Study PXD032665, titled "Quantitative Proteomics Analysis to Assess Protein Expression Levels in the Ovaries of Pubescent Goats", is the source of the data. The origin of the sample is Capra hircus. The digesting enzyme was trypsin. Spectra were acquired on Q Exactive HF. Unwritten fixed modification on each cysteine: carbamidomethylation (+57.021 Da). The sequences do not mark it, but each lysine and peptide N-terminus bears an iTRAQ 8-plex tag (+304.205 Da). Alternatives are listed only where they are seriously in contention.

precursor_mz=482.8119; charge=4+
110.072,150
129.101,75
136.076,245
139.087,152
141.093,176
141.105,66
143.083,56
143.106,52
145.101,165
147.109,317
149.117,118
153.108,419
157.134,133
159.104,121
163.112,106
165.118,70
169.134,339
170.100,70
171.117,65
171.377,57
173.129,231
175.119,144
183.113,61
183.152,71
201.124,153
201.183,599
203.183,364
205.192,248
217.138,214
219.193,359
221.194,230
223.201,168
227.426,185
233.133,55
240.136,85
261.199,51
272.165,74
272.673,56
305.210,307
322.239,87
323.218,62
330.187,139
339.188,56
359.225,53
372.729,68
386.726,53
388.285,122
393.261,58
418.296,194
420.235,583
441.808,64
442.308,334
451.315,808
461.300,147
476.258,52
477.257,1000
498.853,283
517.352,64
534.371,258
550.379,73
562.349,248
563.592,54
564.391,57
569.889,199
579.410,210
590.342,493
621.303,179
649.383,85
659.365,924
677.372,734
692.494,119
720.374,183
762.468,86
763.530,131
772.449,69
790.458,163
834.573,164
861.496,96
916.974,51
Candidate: N[+0.9840]GLSLAALKK
Estimated confidence: 0.99
PTMs: deamidation on N1 | Monoisotopic mass: 1927.2234 Da | Error: -2.6 ppm | Intensity explained: 46% | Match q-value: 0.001
Fragment matches: {"LS-CO internal": 173.129, "LS-H2O internal": 183.113, "LS internal": 201.124, "cleaved tag": 305.210, "b(1)": 420.235, "y(2)(2+)": 442.308, "y(1)": 451.315, "b(2)": 477.257, "y(3)(2+)": 498.853, "y(4)(2+)": 534.371, "a(3)": 562.349, "y(5)(2+)": 569.889, "b(3)": 590.342, "a(4)": 649.383, "b(4)-H2O": 659.365, "b(4)": 677.372, "b(5)-H2O": 772.449, "b(5)": 790.458, "b(6)": 861.496}